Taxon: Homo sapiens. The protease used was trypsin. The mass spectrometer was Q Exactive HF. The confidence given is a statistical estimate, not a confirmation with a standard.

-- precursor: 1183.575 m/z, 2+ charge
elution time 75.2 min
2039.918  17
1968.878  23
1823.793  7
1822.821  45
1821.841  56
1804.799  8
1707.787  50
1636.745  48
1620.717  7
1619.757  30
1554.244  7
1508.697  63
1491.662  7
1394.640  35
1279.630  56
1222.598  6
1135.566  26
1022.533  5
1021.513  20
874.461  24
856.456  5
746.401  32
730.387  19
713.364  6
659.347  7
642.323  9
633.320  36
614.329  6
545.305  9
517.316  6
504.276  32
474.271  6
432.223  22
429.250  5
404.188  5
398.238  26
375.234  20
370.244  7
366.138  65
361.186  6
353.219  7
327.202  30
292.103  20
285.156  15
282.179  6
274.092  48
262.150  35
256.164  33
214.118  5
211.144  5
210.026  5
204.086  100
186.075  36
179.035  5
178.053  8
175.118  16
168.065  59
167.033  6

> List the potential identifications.
AALAAFNAQNN[Deamidated]GSNFQLEEISR
Confidence in the match: near certain

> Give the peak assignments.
{"175.118": "y1", "256.164": "b3", "262.150": "y2", "327.202": "b4", "370.244": "a5", "375.234": "y3", "398.238": "b5", "504.276": "y4", "545.305": "b6", "633.320": "y5", "642.323": "b7-NH3", "659.347": "b7", "713.364": "b8-NH3", "730.387": "b8", "746.401": "y6", "856.456": "y7-H2O", "874.461": "y7", "1135.566": "y9", "1222.598": "y10", "1279.630": "y11", "1394.640": "y12", "1491.662": "y13-NH3", "1508.697": "y13", "1620.717": "b16", "1636.745": "y14", "1707.787": "y15", "1804.799": "y16-NH3", "1821.841": "y16", "1968.878": "y17", "2039.918": "y18"}

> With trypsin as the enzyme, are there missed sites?
None.

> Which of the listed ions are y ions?
y1, y2, y3, y4, y5, y6, y7, y9, y10, y11, y12, y13, y14, y15, y16, y17 and y18.